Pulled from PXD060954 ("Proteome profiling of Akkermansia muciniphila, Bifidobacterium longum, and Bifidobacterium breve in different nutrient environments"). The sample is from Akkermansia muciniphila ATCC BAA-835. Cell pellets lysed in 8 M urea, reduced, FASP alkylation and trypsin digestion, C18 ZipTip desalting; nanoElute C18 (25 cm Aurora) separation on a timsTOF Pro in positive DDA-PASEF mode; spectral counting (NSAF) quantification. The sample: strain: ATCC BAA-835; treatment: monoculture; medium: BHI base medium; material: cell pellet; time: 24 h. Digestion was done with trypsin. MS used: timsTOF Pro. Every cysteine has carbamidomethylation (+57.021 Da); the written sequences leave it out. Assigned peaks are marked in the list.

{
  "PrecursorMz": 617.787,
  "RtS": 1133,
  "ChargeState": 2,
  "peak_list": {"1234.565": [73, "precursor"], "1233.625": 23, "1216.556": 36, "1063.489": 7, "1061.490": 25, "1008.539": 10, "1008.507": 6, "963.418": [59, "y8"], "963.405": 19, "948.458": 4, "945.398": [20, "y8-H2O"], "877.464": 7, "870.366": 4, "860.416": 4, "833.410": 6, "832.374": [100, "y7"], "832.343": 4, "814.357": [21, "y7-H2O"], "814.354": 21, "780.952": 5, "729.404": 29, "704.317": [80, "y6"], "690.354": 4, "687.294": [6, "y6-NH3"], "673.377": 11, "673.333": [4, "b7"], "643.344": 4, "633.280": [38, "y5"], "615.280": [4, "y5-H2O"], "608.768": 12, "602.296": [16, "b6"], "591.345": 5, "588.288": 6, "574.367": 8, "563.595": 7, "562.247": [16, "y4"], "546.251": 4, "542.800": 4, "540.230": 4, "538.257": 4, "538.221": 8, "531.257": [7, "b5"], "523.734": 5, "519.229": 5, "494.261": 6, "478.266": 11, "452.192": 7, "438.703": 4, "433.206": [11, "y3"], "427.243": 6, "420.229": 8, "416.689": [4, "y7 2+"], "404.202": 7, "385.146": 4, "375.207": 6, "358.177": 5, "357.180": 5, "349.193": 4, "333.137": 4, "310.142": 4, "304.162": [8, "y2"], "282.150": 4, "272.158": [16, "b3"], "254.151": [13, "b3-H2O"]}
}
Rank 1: ATVMQAAEEER
Confidence in the match: high
Modifications: none; Molecular formula: C49H83N15O20S; Calculated mass: 1233.5660 Da; Share of listed intensity explained: 56%; Backbone bonds with an ion: 7 of 10; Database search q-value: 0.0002; Measured neutral mass: 1233.559 Da; Peptide ends: one end was not made by the enzyme; Residues the ladder does not order: A1-V3, E10-R11